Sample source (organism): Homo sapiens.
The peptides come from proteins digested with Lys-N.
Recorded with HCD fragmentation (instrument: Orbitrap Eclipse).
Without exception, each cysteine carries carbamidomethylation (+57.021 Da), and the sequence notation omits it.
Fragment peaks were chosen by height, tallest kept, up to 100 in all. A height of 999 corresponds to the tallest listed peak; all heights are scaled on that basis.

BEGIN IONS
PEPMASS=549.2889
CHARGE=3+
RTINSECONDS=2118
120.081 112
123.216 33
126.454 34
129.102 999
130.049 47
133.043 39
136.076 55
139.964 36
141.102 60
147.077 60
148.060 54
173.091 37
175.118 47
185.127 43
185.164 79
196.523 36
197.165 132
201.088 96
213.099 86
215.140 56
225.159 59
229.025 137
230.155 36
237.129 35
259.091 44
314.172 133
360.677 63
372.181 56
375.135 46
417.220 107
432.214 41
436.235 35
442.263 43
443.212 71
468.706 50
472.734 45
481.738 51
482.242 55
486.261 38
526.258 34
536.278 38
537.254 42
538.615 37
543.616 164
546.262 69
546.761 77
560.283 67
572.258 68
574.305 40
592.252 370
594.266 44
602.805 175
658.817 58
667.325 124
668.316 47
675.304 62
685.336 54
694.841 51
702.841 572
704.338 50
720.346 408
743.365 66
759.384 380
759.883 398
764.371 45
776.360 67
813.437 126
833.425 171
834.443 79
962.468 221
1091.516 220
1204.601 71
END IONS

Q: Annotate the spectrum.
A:
y1-H2O: 130.049
imm C(cam): 133.043
y1: 148.060
int(AE-CO): 173.091
int(LA): 185.127
int(AE): 201.088
b2-NH3: 225.159
y2-NH3: 259.091
int(LAE): 314.172
y5²⁺: 360.677
y6²⁺: 417.220
y3: 432.214
b4: 442.263
int(AEIE): 443.212
y7-H2O²⁺: 472.734
y7²⁺: 481.738
y7²⁺ M+1: 482.242
y8-H2O²⁺: 537.254
precursor-NH3³⁺: 543.616
y8²⁺: 546.262
y8²⁺ M+1: 546.761
y4: 592.252
y9²⁺: 602.805
y10-NH3²⁺: 658.817
y10²⁺: 667.325
y11²⁺: 702.841
y5: 720.346
y12²⁺: 759.384
y12²⁺ M+1: 759.883
b7: 813.437
y6: 833.425
y7: 962.468
y8: 1091.516
y9: 1204.601

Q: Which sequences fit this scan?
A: KLAEIEEIKCRQE 99%